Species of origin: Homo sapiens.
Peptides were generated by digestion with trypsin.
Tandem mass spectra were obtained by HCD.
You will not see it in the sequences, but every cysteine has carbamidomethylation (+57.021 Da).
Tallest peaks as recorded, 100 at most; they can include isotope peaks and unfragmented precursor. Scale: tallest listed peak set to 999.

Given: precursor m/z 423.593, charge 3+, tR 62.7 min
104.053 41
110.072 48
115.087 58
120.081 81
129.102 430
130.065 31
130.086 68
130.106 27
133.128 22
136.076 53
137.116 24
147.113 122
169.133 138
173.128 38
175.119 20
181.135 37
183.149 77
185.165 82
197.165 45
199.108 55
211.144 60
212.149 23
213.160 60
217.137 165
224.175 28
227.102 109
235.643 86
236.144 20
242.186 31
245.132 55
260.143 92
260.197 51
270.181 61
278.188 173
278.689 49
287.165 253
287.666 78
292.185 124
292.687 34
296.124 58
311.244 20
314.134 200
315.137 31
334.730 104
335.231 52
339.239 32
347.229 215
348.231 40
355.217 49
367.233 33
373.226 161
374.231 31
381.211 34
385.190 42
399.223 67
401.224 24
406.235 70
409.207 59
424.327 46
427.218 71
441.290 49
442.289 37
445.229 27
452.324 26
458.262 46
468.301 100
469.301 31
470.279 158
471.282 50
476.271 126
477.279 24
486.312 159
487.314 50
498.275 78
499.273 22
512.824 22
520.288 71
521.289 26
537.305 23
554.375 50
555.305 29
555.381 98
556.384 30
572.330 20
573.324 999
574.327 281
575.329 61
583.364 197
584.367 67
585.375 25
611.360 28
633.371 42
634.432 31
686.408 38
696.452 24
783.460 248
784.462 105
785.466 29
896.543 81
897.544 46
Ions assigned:
573.324 → y5
129.102 → y1-H2O
574.327 → y5 M+1
287.165 → y5^2
783.460 → y7
347.229 → y3
314.134 → internal PES
583.364 → b5
217.137 → a2
373.226 → b3
486.312 → b4
470.279 → internal MKLP
476.271 → y4
292.185 → b5^2
147.113 → y1
227.102 → internal PE
784.462 → y7 M+1
468.301 → b4-H2O
260.143 → internal MK
896.543 → y8
287.666 → y5^2 M+1
183.149 → internal LP-CO
427.218 → internal LPES
130.086 → y1-NH3
584.367 → b5 M+1
575.329 → y5 M+2
211.144 → internal LP
296.124 → internal PES-H2O
245.132 → b2
199.108 → internal PE-CO
260.197 → y2
487.314 → b4 M+1
471.282 → internal MKLP M+1
355.217 → b3-H2O
897.544 → y8 M+1
458.262 → y4-H2O
104.053 → imm. M
348.231 → y3 M+1
686.408 → y6
292.687 → b5^2 M+1
339.239 → internal KLP
315.137 → internal PES M+1
242.186 → y2-H2O
374.231 → b3 M+1
469.301 → b4-H2O M+1
785.466 → y7 M+2
130.106 → y1-H2O M+1
452.324 → internal KLPL
585.375 → b5 M+2
696.452 → b6
477.279 → y4 M+1
212.149 → internal LP M+1
512.824 → y9^2
Sequences that fit: {"IMKLPLPESLK": "99%"}
PTMs: none
Matched intensity: 71%
Cleavages seen: 9 of 10